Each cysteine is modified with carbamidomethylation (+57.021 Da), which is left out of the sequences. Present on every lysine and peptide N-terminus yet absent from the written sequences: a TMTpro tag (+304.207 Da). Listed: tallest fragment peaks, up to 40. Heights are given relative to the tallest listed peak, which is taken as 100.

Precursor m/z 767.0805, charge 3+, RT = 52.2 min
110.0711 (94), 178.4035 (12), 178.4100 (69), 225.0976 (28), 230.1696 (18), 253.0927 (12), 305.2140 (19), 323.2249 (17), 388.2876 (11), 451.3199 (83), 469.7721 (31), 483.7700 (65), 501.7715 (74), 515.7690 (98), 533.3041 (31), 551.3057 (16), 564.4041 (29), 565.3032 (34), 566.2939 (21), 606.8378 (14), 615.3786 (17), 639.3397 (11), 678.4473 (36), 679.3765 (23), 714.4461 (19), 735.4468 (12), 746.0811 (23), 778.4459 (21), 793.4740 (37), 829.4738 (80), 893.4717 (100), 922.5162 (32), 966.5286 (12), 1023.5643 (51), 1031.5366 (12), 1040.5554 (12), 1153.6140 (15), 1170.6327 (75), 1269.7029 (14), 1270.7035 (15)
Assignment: GM(ox)GLVN(deam)HVFTEDNLK
Assignment confidence: 99%
Modified residues: oxidation on M2 and deamidation on N6 | Formula: C89[13C]14H165N21[15N]4O31S | Calculated mass: 2298.2175 Da | Error: +0.9 ppm | Explained intensity: 69% | Bond coverage: 12 of 14 | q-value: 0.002 | Precursor neutral mass: 2298.220 Da
Interpreted peaks: 110.0711 imm(H) | 225.0976 int. N(deam)H-CO | 253.0927 int. N(deam)H | 305.2140 intact tag | 451.3199 y1 | 515.7690 b7++ | 564.4041 y2 | 565.3032 b8++ | 566.2939 b3 | 615.3786 b4-CH4SO | 678.4473 y3 | 679.3765 b4 | 714.4461 b5-CH4SO | 778.4459 b5 | 793.4740 y4 | 829.4738 b6-CH4SO | 893.4717 b6 | 922.5162 y5 | 966.5286 b7-CH4SO | 1023.5643 y6 | 1153.6140 y7-NH3 | 1170.6327 y7 | 1269.7029 y8 | 1270.7035 y8 iso1

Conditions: The sample under study is from Homo sapiens. Recorded for this sample: strain: HCT116; material: cell lysate; extract: soluble fraction after 48-58 °C heat gradient; multiplexed treatments: water control, O-acetyl-ADP-ribose, ADP-ribose, nicotinamide, NAD, AMP (1 mM each). Digest: trypsin. MS/MS on Orbitrap Fusion Lumos, fragmentation by HCD.